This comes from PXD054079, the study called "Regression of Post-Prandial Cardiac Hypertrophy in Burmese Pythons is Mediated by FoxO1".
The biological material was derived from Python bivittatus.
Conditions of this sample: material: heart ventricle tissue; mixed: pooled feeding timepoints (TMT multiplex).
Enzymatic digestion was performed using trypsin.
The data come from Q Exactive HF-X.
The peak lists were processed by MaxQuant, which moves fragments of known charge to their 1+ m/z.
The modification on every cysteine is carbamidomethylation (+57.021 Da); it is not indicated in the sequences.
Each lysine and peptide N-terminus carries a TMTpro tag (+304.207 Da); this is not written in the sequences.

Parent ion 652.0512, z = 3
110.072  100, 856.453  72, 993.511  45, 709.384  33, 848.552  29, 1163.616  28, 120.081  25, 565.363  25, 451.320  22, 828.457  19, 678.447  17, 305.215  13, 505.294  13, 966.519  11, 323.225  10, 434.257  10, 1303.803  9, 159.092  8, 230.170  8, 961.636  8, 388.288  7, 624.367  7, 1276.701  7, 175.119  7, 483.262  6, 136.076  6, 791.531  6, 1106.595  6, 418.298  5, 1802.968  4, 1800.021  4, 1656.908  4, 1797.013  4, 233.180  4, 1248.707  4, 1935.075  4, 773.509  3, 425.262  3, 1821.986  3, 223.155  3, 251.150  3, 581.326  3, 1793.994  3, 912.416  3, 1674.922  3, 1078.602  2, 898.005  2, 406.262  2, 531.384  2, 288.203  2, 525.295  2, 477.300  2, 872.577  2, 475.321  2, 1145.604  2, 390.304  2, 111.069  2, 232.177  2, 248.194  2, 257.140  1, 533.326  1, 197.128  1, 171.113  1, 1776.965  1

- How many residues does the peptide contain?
  Residues: 12.

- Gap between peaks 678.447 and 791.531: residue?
  The distance between the peaks is 113.084, which fits the residue mass of leucine or isoleucine (L/I), 113.084.

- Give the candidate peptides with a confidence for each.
  EFAGFHIGLLNK (confidence 0.99)

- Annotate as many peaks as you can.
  {"H immonium": 110.072, "b5": 856.453, "b6": 993.511, "b4": 709.384, "y5": 848.552, "b8": 1163.616, "F immonium": 120.081, "y2": 565.363, "y1": 451.320, "a5": 828.457, "y3": 678.447, "whole tag": 305.215, "b1": 434.257, "y6": 961.636, "a3": 624.367, "b9": 1276.701, "y4": 791.531, "b7": 1106.595, "a9": 1248.707, "HI-CO internal": 223.155, "HI internal": 251.150, "b2": 581.326, "a7": 1078.602, "a1": 406.262, "b8-H2O": 1145.604, "IG internal": 171.113}